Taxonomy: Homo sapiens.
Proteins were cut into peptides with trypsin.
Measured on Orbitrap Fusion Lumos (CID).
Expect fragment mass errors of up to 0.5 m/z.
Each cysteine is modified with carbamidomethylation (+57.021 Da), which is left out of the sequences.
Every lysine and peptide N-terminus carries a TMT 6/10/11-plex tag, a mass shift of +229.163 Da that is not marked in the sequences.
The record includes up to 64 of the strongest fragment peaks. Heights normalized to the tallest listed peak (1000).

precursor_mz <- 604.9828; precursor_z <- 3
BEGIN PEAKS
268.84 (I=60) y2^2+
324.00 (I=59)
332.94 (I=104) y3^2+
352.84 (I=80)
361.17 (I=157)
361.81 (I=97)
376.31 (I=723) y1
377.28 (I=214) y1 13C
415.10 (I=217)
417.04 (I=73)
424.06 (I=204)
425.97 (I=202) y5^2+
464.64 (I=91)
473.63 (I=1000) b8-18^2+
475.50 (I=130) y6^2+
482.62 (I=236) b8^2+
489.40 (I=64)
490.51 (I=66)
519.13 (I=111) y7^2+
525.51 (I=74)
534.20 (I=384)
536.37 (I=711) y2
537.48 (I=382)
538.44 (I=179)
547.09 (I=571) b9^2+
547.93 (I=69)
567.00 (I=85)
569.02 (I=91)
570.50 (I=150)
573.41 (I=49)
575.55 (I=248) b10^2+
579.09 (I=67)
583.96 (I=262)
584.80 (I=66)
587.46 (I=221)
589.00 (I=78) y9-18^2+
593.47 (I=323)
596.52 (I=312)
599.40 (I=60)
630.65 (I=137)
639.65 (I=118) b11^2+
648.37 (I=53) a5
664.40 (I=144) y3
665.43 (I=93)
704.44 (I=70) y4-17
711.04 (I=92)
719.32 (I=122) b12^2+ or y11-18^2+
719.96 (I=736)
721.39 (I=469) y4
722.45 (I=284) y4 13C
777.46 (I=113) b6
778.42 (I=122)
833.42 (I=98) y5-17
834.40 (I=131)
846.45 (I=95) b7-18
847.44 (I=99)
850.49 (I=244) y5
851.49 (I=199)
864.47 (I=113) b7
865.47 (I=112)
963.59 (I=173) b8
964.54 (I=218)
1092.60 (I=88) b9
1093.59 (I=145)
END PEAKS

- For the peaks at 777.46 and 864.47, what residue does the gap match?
  Gap of 87.01 observed, consistent with residue mass 87.03 for serine (S).

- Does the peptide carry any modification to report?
  No, none to report.

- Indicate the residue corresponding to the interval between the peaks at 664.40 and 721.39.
  The difference is 56.99, which corresponds to glycine (G), residue mass 57.02.

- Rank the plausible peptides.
  AGFNGTSVEGQCK (99%)

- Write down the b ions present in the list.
  b6, b7, b8, b9, b10 and b11.